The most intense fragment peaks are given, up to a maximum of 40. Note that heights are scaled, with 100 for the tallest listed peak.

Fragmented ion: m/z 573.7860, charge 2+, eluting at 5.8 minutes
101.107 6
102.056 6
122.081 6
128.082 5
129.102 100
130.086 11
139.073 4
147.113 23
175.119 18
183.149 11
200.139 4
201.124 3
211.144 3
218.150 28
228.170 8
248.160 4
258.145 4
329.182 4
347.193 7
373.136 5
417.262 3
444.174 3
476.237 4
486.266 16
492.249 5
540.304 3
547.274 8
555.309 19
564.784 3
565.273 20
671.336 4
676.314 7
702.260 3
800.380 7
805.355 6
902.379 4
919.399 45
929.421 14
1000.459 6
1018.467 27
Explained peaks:
y1 147.11
y2 218.15
y3 347.19
y4 476.24
y5 547.27
y6 676.31
y7 805.36
y8 919.40
y9 1018.47
b2 228.17
b6 671.34
b7 800.38
b8 929.42
b9 1000.46
y1-H2O 129.10
y1-NH3 130.09
y2-H2O 200.14
y2-NH3 201.12
y3-H2O 329.18
y8-NH3 902.38
b2-NH3 211.14
a1 101.11
precursor-H2O 2+ 564.78
precursor-NH3 2+ 565.27
int. NEE 373.14
int. NEEA 444.17
Imm-E 102.06
Best candidate: KVNEEAEEAK, 99%
Modifications: none
Theoretical neutral mass: 1145.5564 Da
Error: +0.9 ppm
Explained intensity: 78%
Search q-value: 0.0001
Protein match: Uncharacterized protein (AXG93_1027s1030, A0A176W3B3)
Residues: 119-128
Taxon: Marchantia polymorpha
Observed mass: 1145.557 Da

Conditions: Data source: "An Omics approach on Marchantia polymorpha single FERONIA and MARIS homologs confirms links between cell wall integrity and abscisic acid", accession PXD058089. Material from Marchantia polymorpha was analysed. Enzymatic digestion was performed using trypsin. Mass spectrometer Q Exactive Plus, fragmentation HCD.